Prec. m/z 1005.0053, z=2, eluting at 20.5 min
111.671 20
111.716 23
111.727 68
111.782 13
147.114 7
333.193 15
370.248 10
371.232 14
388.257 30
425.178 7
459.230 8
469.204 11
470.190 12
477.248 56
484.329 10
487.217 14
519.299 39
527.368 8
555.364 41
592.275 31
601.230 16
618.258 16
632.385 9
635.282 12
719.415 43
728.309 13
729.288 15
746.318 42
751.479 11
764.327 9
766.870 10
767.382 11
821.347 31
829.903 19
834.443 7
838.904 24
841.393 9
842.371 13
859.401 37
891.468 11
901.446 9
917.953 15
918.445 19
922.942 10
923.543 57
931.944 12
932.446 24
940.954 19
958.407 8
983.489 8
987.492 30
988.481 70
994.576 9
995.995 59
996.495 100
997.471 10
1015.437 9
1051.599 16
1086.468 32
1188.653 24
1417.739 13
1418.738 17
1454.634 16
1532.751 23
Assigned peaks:
* 996.495 = parent-NH3++
* 995.995 = parent-H2O++
* 923.543 = b9+
* 477.248 = y4+
* 746.318 = y7-H2O+
* 555.364 = b5+
* 1086.468 = y11+
* 821.347 = y8+
* 592.275 = y5+
* 932.446 = b19++ 13C
* 838.904 = b18++
* 1188.653 = b12+
* 1532.751 = b16+
* 918.445 = y19-NH3++
* 829.903 = b18-H2O++
* 1418.738 = b15+ 13C
* 1454.634 = y15+
* 1051.599 = b11+
* 917.953 = y19-H2O++
* 333.193 = y2+
* 1417.739 = b15+
* 931.944 = b19++
* 751.479 = b7+
* 766.870 = b16++
* 484.329 = b4+
* 922.942 = b19-H2O++
* 764.327 = y7+
* 1015.437 = y10+
* 994.576 = b10+
* 527.368 = a5+
* 958.407 = y9+
* 459.230 = y4-H2O+
* 147.114 = y1+
Rank 1: RITLAPVGDAGHGGDDGSWK (0.99)
Mass error: +9.8 ppm
Intensity explained: 56%
Backbone bonds with an ion: 12 of 19
From protein: Ribosomal protein S1, putative (DVU_1469, Q72C15)
Residues: 442-461
Protein's organism: Nitratidesulfovibrio vulgaris
Residues whose order the peaks leave open: R1-L4, P6-V7, G8-D9, G14-D15, G17-S18

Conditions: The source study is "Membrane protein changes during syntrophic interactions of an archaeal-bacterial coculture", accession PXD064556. Species in the dataset: Nitratidesulfovibrio vulgaris str. Hildenborough and Methanococcus maripaludis S2. Sample conditions: material: whole cells; medium: CCMA medium, anaerobic, 37 °C; time: stationary phase. The proteins were cleaved with trypsin. Spectra were recorded on Orbitrap Exploris 480 using HCD fragmentation.